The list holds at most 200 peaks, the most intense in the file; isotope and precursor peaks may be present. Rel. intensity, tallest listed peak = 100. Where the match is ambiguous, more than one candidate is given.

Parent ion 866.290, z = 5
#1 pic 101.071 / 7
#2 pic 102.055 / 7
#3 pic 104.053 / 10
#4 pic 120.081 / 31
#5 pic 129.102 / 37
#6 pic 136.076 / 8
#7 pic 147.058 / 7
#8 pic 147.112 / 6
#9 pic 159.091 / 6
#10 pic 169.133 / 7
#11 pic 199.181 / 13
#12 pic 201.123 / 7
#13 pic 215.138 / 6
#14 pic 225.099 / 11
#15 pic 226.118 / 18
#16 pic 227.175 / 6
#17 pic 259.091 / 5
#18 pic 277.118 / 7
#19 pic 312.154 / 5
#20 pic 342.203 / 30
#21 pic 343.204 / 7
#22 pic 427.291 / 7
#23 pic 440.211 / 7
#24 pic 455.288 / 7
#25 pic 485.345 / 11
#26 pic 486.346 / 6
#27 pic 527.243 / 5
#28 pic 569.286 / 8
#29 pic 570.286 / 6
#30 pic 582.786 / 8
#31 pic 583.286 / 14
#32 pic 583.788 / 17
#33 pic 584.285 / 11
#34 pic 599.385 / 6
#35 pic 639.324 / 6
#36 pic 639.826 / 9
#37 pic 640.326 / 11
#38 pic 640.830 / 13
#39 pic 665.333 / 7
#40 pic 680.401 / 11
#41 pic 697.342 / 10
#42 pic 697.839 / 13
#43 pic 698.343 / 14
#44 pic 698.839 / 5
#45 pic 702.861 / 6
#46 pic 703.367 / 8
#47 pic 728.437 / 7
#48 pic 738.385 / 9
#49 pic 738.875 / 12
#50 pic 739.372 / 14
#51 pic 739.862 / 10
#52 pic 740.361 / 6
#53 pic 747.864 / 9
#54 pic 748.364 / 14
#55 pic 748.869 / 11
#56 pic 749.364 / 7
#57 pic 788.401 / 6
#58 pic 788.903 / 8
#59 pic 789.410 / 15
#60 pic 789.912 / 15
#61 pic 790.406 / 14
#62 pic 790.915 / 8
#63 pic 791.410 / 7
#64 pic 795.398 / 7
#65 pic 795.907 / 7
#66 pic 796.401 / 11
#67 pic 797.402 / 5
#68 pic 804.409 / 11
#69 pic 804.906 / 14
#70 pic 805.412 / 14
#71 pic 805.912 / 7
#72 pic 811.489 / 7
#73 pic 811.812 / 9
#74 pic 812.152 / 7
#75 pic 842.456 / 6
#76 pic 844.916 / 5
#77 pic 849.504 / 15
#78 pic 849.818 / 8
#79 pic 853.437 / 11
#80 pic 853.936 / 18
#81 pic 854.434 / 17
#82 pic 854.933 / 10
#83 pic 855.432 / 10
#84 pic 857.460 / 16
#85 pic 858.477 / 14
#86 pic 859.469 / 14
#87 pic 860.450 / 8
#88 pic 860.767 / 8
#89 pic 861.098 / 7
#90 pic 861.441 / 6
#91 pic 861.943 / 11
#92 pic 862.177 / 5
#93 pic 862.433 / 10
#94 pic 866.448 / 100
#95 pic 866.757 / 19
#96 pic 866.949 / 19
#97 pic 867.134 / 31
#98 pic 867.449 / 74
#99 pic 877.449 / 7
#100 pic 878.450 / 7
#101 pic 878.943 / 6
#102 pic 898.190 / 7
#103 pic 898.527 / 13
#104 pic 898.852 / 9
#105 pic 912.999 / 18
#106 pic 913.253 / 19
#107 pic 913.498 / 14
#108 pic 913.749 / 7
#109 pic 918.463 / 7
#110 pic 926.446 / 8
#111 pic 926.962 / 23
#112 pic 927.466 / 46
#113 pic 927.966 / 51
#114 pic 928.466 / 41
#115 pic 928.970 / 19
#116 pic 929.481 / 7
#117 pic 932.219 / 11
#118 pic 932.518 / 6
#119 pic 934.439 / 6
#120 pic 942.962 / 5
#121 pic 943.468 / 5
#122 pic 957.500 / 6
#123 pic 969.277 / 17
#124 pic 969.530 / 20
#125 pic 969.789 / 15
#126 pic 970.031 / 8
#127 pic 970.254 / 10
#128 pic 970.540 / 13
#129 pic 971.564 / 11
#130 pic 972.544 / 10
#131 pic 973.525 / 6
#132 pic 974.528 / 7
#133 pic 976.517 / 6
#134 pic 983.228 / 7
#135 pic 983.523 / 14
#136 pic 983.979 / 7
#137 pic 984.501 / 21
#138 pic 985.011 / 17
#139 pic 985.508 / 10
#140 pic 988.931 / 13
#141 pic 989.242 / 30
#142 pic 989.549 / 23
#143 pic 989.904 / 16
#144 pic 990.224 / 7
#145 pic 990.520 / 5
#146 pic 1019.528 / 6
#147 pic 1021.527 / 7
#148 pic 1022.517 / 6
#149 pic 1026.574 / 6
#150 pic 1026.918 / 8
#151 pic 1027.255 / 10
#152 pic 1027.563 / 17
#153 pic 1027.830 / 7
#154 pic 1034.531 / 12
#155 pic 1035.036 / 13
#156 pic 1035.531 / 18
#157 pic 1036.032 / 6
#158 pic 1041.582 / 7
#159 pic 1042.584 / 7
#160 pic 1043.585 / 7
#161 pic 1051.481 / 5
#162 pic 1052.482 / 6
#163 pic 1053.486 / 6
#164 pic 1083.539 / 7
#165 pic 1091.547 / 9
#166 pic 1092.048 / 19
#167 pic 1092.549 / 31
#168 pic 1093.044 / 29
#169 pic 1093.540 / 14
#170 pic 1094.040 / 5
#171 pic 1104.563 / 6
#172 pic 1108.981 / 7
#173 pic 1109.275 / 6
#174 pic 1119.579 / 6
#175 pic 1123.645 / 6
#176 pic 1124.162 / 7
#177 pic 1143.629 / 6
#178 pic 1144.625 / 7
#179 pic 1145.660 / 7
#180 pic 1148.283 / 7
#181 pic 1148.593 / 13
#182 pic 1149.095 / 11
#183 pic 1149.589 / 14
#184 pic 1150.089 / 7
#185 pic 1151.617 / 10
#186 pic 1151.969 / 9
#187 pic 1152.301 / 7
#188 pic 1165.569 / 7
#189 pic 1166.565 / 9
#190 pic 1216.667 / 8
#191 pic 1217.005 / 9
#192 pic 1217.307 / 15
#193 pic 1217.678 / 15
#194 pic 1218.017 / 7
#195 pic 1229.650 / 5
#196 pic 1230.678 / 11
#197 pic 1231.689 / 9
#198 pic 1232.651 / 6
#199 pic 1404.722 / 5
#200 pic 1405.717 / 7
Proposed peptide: LLDLPQPVQDMLGNTFISVGHAKVLLSLKNKDQQIQLGR
P(correct): 60%
Assigned peaks:
F immonium	120.081
b3	342.203
y24+++ isotope	898.527
a2	199.181
b6	680.401
M immonium	104.053
y33+++ isotope	1217.005
y33+++	1216.667
b4	455.288
b29+++	1043.585
Q immonium	101.071
y22+++	811.489
b3 isotope	343.204
y24+++	898.190
a4	427.291
b2	227.175
y8	957.500
y28+++	1026.574
b11-H2O	1232.651
y20++	1123.645
b23-NH3++	1229.650

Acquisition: The analysed material came from Akkermansia muciniphila ATCC BAA-835. Recorded for this sample: strain: MucT (ATCC BAA-835); material: cells; medium: basal medium; treatment: vehicle control; time: 21 h. The proteins underwent trypsin digestion. The instrument in this experiment was Orbitrap Exploris 480; ions were fragmented by HCD.